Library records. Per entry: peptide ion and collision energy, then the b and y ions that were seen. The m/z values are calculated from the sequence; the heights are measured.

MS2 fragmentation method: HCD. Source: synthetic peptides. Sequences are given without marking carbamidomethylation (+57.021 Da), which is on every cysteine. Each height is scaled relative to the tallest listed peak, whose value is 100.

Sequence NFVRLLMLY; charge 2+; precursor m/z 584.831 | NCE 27
'182.081': 38 (y1), '262.119': 8 (b2), '295.165': 32 (y2), '361.187': 3 (b3)
'372.232': 8 (b6^2), '426.206': 5 (y3), '437.752': 7 (b7^2), '494.294': 1 (b8^2)
'517.288': 3 (b4), '630.372': 5 (b5), '743.456': 34 (b6), '808.475': 8 (y6)
'874.497': 100 (b7), '907.543': 27 (y7), '987.581': 48 (b8)

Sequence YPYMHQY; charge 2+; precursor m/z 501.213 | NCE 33
'182.081': 56 (y1), '261.123': 28 (b2), '310.140': 18 (y2), '419.681': 100 (y6^2)
'447.199': 65 (y3), '555.227': 5 (b4), '578.239': 35 (y4), '692.286': 16 (b5)
'741.302': 59 (y5), '838.355': 54 (y6)

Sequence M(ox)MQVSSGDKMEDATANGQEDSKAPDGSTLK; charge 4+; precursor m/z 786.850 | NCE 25
'279.083': 36 (b2), '407.142': 55 (b3), '502.275': 9 (y10^2), '506.210': 36 (b4)
'678.267': 9 (b12^2), '716.849': 18 (y14^2), '717.378': 9 (y7), '773.871': 27 (y15^2)
'788.415': 9 (y8), '809.389': 36 (y16^2), '822.375': 18 (y24^3), '851.385': 27 (y25^3)
'859.913': 27 (y17^2), '880.396': 100 (y26^3), '895.432': 27 (y18^2), '913.419': 91 (y27^3)
'952.945': 36 (y19^2), '956.105': 64 (y28^3), '1017.467': 18 (y20^2)

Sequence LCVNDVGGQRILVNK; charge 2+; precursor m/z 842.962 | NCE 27
'147.113': 20 (y1), '261.156': 100 (y2), '274.122': 100 (b2), '360.224': 40 (y3)
'373.190': 30 (b3), '473.308': 20 (y4), '602.260': 40 (b5), '606.811': 20 (b11^2)
'656.870': 10 (y12^2), '663.353': 20 (b12^2), '706.404': 40 (y13^2), '742.493': 10 (y6)
'786.420': 40 (y14^2), '927.573': 20 (y8), '984.595': 100 (y9), '1083.663': 50 (y10)
'1198.690': 30 (y11), '1212.615': 20 (b11), '1312.733': 50 (y12), '1325.699': 30 (b12)
'1411.802': 30 (y13), '1424.768': 50 (b13)

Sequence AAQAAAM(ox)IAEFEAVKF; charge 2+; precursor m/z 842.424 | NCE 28
'143.081': 23 (b2), '166.086': 2 (y1), '271.140': 99 (b3), '294.181': 100 (y2)
'342.177': 73 (b4), '393.250': 14 (y3), '413.214': 46 (b5), '464.287': 24 (y4)
'484.251': 26 (b6), '593.329': 15 (y5), '600.802': 2 (y10^2), '631.287': 25 (b7)
'636.321': 2 (y11^2), '707.358': 1 (y13^2), '740.398': 20 (y6), '744.371': 19 (b8)
'771.387': 10 (y14^2), '806.906': 1 (y15^2), '815.408': 12 (b9), '869.440': 18 (y7)
'940.477': 44 (y8), '944.451': 9 (b10), '1053.562': 24 (y9), '1091.519': 5 (b11)
'1200.597': 30 (y10), '1220.562': 5 (b12), '1271.634': 54 (y11), '1291.599': 6 (b13)
'1342.671': 41 (y12), '1390.667': 4 (b14), '1413.708': 28 (y13)

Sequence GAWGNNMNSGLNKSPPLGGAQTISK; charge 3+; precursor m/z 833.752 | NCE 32
'129.066': 5 (b2), '147.113': 9 (y1), '234.145': 22 (y2), '315.145': 6 (b3)
'347.229': 6 (y3), '372.167': 10 (b4), '448.277': 9 (y4), '486.210': 3 (b5)
'486.280': 14 (y10^2), '534.806': 100 (y11^2), '576.335': 4 (y5), '578.322': 2 (y12^2)
'600.253': 4 (b6), '642.370': 2 (y13^2), '647.372': 3 (y6), '699.391': 2 (y14^2)
'704.394': 11 (y7), '731.293': 2 (b7), '761.415': 33 (y8), '784.444': 4 (y16^2)
'827.960': 5 (y17^2), '874.499': 12 (y9), '884.981': 9 (y18^2), '950.501': 7 (y19^2)
'971.552': 43 (y10), '1007.523': 7 (y20^2), '1064.544': 5 (y21^2), '1068.605': 82 (y11)
'1093.055': 19 (y22^2), '1102.474': 1 (b11), '1155.637': 21 (y12), '1186.095': 2 (y23^2)
'1216.516': 2 (b12), '1283.732': 3 (y13), '1397.775': 3 (y14), '1431.643': 6 (b14)
'1567.880': 1 (y16)

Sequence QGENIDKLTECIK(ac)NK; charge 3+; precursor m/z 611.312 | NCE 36
'147.113': 30 (y1), '186.087': 6 (b2), '216.134': 3 (y3^2), '261.156': 55 (y2)
'315.130': 3 (b3), '352.692': 4 (y5^2), '431.261': 100 (y3), '544.345': 35 (y4)
'588.326': 15 (y9^2), '645.840': 17 (y10^2), '702.382': 5 (y11^2), '704.376': 76 (y5)
'833.419': 61 (y6), '852.435': 5 (y14^2), '934.466': 93 (y7), '1047.550': 41 (y8)
'1290.672': 9 (y10)

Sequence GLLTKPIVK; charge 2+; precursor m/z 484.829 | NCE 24
'147.113': 24 (y1), '171.113': 26 (b2), '246.181': 7 (y2), '284.197': 18 (b3)
'343.234': 7 (y6^2), '385.245': 13 (b4), '399.776': 100 (y7^2), '456.318': 29 (y4)
'513.340': 2 (b5), '584.413': 21 (y5), '685.461': 78 (y6), '723.476': 11 (b7)
'798.545': 47 (y7), '822.545': 22 (b8)

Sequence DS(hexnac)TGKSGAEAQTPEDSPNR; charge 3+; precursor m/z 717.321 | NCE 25
'386.215': 6 (y3), '407.688': 58 (y7^2), '458.212': 17 (y8^2), '473.247': 44 (y4)
'588.274': 8 (y5), '717.323': 33 (b13^2), '814.369': 100 (y7), '822.385': 6 (y16^2)
'872.908': 8 (y17^2), '915.417': 27 (y8), '1043.475': 7 (y9), '1114.512': 8 (y10)
'1243.555': 2 (y11), '1336.586': 3 (b12), '1371.614': 2 (y13), '1458.646': 11 (y14)

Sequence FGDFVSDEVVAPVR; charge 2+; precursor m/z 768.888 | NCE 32
'175.119': 7 (y1), '205.097': 6 (b2), '320.124': 60 (b3), '371.240': 20 (y3)
'442.277': 23 (y4), '467.193': 10 (b4), '541.346': 19 (y5), '566.261': 5 (b5)
'640.414': 15 (y6), '769.457': 23 (y7), '884.484': 20 (y8), '897.362': 2 (b8)
'971.516': 100 (y9), '1070.584': 33 (y10), '1217.652': 7 (y11), '1332.679': 3 (y12)
'1389.701': 2 (y13)

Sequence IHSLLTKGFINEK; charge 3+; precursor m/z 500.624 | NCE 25
'147.113': 8 (y1), '251.150': 35 (b2), '276.155': 2 (y2), '338.182': 4 (b3)
'390.198': 2 (y3), '397.250': 2 (b7^2), '418.237': 6 (y7^2), '425.761': 1 (b8^2)
'451.266': 4 (b4), '468.761': 4 (y8^2), '499.295': 2 (b9^2), '503.282': 5 (y4)
'525.303': 5 (y9^2), '564.350': 5 (b5), '581.845': 7 (y10^2), '625.361': 100 (y11^2)
'650.351': 5 (y5), '665.398': 6 (b6), '693.891': 23 (y12^2), '707.372': 30 (y6)
'835.467': 4 (y7), '936.515': 2 (y8), '1049.599': 1 (y9)

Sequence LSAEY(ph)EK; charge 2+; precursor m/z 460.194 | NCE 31
'147.113': 4 (y1), '201.123': 21 (b2), '276.155': 5 (y2), '360.136': 3 (y5^2)
'403.652': 2 (y6^2), '519.185': 26 (y3), '648.228': 21 (y4), '719.265': 82 (y5)
'806.297': 100 (y6)

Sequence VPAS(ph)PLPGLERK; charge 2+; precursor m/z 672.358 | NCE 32
'147.113': 6 (y1), '197.128': 14 (b2), '268.166': 6 (b3), '303.214': 7 (y2)
'350.211': 9 (y6^2), '432.257': 3 (y3), '435.164': 9 (b4), '455.279': 3 (y8^2)
'538.779': 5 (y9^2), '545.341': 2 (y4), '599.305': 2 (b11^2), '602.362': 5 (y5)
'622.824': 45 (y11^2), '645.301': 10 (b6), '699.415': 100 (y6), '812.499': 6 (y7)
'909.552': 63 (y8), '1076.550': 3 (y9), '1147.587': 6 (y10), '1244.640': 2 (y11)

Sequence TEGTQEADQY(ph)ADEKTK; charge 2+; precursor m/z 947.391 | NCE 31
'147.113': 5 (y1), '231.098': 40 (b2), '248.160': 33 (y2), '288.119': 19 (b3)
'376.255': 28 (y3), '389.167': 16 (b4), '505.298': 47 (y4), '517.225': 13 (b5)
'531.729': 1 (y8^2), '589.242': 4 (y9^2), '620.325': 28 (y5), '624.761': 7 (y10^2)
'646.268': 16 (b6), '689.282': 5 (y11^2), '691.362': 38 (y6), '717.305': 9 (b7)
'753.311': 8 (y12^2), '803.835': 21 (y13^2), '832.332': 100 (b8), '874.338': 4 (b15^2)
'896.867': 8 (y15^2), '934.392': 41 (y7), '960.391': 4 (b9), '1062.450': 34 (y8)
'1177.477': 79 (y9), '1203.420': 5 (b10), '1248.514': 100 (y10), '1274.457': 2 (b11)
'1377.557': 42 (y11), '1389.484': 5 (b12), '1505.616': 2 (y12), '1518.527': 4 (b13)
'1606.663': 1 (y13), '1646.622': 1 (b14), '1663.685': 6 (y14)